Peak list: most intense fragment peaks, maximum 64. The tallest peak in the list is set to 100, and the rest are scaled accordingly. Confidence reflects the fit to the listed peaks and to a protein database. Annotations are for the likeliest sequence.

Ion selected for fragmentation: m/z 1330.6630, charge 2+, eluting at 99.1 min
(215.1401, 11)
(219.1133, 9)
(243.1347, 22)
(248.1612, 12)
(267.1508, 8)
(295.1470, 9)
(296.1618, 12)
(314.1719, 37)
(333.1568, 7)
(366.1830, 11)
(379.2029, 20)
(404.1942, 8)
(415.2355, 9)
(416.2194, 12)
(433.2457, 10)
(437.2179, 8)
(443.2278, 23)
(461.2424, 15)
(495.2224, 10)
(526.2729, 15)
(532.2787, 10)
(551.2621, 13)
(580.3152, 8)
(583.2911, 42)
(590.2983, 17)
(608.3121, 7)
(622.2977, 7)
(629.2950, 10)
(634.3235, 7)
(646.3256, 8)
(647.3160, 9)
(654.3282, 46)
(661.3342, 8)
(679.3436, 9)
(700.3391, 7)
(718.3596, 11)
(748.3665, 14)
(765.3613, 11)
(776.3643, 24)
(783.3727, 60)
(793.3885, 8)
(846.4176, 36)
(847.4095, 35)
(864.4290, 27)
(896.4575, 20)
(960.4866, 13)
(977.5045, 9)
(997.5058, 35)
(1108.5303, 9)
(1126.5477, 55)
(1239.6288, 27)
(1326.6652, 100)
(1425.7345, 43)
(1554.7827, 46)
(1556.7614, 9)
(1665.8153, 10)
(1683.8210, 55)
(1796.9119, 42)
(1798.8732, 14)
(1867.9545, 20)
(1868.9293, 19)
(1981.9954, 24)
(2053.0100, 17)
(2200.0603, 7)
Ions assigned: y2 +TK 248.1612; y3 +M 379.2029; y4 +F 526.2729; y5 +G 583.2911; y6 +A 654.3282; y7 +E 783.3727; y8 +I 896.4575; y9 +T 997.5058; y10 +E 1126.5477; y11 +I 1239.6288; y12 +S 1326.6652; y13 +V 1425.7345; y14 +E 1554.7827; y15 +E 1683.8210; y16 +L 1796.9119; y17 +A 1867.9545; y18 +N 1981.9954; y19 +A 2053.0100; y20 +F 2200.0603; b2 +EL 243.1347; b3 +A 314.1719; b4 +F 461.2424; b5 +F 608.3121; b6 +A 679.3436; b7 +N 793.3885; b8 +A 864.4290; b9 +L 977.5045; y7-H2O 765.3613; y10-H2O 1108.5303; y15-H2O 1665.8153; b3-H2O 296.1618; b4-H2O 443.2278; b5-H2O 590.2983; b6-H2O 661.3342; b7-NH3 776.3643; b8-H2O 846.4176; b8-NH3 847.4095; b9-NH3 960.4866; a2 215.1401; a4 433.2457; a5 580.3152; internal-AF 219.1133; internal-FF-CO 267.1508; internal-FF 295.1470; internal-FAN 333.1568; internal-AFF 366.1830; internal-FANA 404.1942; internal-AFFA 437.2179
Putative IDs: {"ELAFFANALEEVSIETIEAGFMTK": 0.99}
Mass error: +0.9 ppm; Explained intensity: 87%; Backbone bonds with an ion: 21 of 23; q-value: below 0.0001; Protein: Isocitrate dehydrogenase [NADP] cytoplasmic (IDH1, O75874)

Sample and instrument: Sample organism: Homo sapiens. For digestion, trypsin was used. Fragmentation technique: HCD.